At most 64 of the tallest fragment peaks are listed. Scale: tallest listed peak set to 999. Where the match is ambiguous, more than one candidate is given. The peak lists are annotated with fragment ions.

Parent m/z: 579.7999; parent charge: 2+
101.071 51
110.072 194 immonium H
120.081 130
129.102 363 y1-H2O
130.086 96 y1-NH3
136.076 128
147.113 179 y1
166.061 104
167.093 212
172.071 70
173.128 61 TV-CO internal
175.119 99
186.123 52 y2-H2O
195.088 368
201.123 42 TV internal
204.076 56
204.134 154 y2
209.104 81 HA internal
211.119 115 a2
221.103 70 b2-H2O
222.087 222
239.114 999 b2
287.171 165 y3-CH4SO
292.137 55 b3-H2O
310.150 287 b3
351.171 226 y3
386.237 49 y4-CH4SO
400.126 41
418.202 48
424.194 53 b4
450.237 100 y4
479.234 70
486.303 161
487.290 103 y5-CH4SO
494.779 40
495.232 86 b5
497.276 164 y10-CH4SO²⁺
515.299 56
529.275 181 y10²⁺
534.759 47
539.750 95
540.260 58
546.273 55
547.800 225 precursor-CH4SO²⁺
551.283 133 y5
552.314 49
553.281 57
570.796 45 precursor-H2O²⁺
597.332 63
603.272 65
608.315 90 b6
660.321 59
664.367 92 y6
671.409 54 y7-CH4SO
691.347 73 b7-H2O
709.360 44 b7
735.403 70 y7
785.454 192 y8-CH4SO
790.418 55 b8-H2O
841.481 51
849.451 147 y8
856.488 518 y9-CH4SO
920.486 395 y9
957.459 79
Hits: {"THANALTVM[Oxidation]GK": "secure"}
Modified residues: oxidation on M9 | Theoretical neutral mass: 1157.5863 Da | Mass error: -0.9 ppm | Backbone bonds with an ion: 10 of 10 | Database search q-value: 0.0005 | From protein: Band 3 anion transport protein (Slc4a1, P04919) | Position in protein: 751-761 | Organism: Mus musculus | Neutral mass: 1157.585 Da

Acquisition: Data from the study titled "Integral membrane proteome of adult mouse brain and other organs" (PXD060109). The material is from Mus musculus. Sample conditions: genotype: wild type; material: heart; extract: integral membrane fraction (carbonate-extracted); time: adult. The protease used was trypsin.